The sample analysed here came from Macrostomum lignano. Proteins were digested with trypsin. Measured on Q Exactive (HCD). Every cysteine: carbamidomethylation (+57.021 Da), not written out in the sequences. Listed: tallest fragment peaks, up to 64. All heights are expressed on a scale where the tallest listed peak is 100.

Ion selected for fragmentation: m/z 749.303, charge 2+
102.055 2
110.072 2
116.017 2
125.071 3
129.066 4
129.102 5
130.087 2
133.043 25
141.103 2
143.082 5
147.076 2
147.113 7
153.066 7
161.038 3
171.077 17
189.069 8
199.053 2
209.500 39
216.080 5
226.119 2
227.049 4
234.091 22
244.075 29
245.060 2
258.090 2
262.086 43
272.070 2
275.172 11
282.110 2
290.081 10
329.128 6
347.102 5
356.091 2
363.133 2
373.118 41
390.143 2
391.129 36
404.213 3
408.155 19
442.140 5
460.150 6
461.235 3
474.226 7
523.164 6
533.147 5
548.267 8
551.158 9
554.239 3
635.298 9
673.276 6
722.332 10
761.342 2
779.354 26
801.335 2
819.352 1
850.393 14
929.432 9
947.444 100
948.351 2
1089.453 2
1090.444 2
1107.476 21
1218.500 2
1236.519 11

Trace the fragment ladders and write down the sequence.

The precursor's neutral mass is 1496.591 Da, given m/z 749.303 and charge 2+.

With water plus a proton (19.018) as the starting point, the y ladder from the C-terminus reads:
y1 147.113: +128.095 = K
y 275.172: +128.059 = perhaps Q, or A + G (order unknown)
y 404.213: +129.041 = E
y 461.235: +57.022 = G
y 548.267: +87.032 = S
y 635.298: +87.031 = S
y 722.332: +87.034 = S
y 779.354: +57.022 = G
y 850.393: +71.039 = A
y 947.444: +97.051 = P
y 1107.476: +160.032 = C(+57.02)
y 1236.519: +129.043 = E
Remaining mass between the last y ion and MH+: 261.08 = perhaps C(+57.02) + T, or M(+15.99) + N (order unknown)

b series, N-terminal residue first, counted from a proton (1.007):
b2 262.086: +261.079 = perhaps C(+57.02) + T, or M(+15.99) + N (order unknown)
b3 391.129: +129.043 = E
b4 551.158: +160.029 = C(+57.02)

Partial sequence: [261.079 Da]ECPAGSSSGE[128.059 Da]K.

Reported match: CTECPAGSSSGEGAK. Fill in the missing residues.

Gap 261.079 -> C[Carbamidomethyl]T (261.078)
Gap 128.059 -> GA (128.059)
Whole peptide: calculated 1496.587 Da, measured 1496.591.

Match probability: 99%
What each peak is: 147.113 is y1, 275.172 is y3, 404.213 is y4, 461.235 is y5, 548.267 is y6, 635.298 is y7, 722.332 is y8, 779.354 is y9, 850.393 is y10, 947.444 is y11, 474.226 is y11++, 1107.476 is y12, 554.239 is y12++, 1236.519 is y13, 262.086 is b2, 391.129 is b3, 551.158 is b4, 129.102 is y1-H2O, 130.087 is y1-NH3, 761.342 is y9-H2O, 929.432 is y11-H2O, 1090.444 is y12-NH3, 1218.500 is y13-H2O, 244.075 is b2-H2O, 373.118 is b3-H2O, 533.147 is b4-H2O, 133.043 is a1, 234.091 is a2, 363.133 is a3, 523.164 is a4, 129.066 is internal AG, 226.119 is internal PAG, 258.090 is internal CP, 272.070 is internal EC-H2O, 290.081 is internal EC, 329.128 is internal CPA, 102.055 is Imm-E